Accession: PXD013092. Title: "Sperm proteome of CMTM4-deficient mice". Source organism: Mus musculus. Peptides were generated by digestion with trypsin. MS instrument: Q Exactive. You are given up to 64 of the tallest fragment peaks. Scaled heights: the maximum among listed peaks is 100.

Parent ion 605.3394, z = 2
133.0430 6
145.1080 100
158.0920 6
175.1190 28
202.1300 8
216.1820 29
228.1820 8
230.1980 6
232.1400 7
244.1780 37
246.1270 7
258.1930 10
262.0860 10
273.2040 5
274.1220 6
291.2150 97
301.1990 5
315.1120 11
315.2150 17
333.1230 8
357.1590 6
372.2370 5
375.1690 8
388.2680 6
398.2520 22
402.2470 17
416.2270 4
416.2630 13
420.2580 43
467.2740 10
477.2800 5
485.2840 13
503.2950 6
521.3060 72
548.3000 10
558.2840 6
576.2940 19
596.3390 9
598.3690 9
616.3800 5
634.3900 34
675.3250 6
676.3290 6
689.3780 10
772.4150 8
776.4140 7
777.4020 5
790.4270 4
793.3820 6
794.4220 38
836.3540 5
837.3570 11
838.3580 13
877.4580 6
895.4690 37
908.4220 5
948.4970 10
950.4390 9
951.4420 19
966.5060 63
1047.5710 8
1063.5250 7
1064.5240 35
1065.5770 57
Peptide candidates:
  [iTRAQ4plex]-VATC[Carbamidomethyl]LTEK[iTRAQ4plex]	0.99
PTMs: an iTRAQ 4-plex tag on the N-terminus, carbamidomethylation on C4 and an iTRAQ 4-plex tag on K8
Formula: C46[13C]6H92N12[15N]2O16S
Monoisotopic mass: 1208.6678 Da
Precursor mass error: -3.0 ppm
Intensity explained: 72%
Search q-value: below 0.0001
Measured neutral mass: 1208.664 Da
Peaks accounted for: 145.1080: whole tag | 291.2150: y1 | 521.3060: y3 | 966.5060: y7 | 420.2580: y2 | 794.4220: y5 | 895.4690: y6 | 244.1780: b1 | 634.3900: y4 | 216.1820: a1 | 398.2520: b3-H2O | 576.2940: b4 | 402.2470: y2-H2O | 315.2150: b2 | 416.2630: b3 | 315.1120: internal ATC[Carbamidomethyl]-H2O | 548.3000: a4 | 948.4970: y7-H2O | 262.0860: internal TC[Carbamidomethyl] | 689.3780: b5 | 596.3390: precursor-H2O^2 | 375.1690: internal TC[Carbamidomethyl]L | 772.4150: b6-H2O | 333.1230: internal ATC[Carbamidomethyl] | 246.1270: internal C[Carbamidomethyl]L-CO | 776.4140: y5-H2O | 274.1220: internal C[Carbamidomethyl]L | 133.0430: Imm-C(cam) | 877.4580: y6-H2O | 558.2840: b4-H2O | 357.1590: internal TC[Carbamidomethyl]L-H2O | 503.2950: y3-H2O | 388.2680: a3 | 273.2040: y1-H2O | 777.4020: y5-NH3 | 616.3800: y4-H2O | 790.4270: b6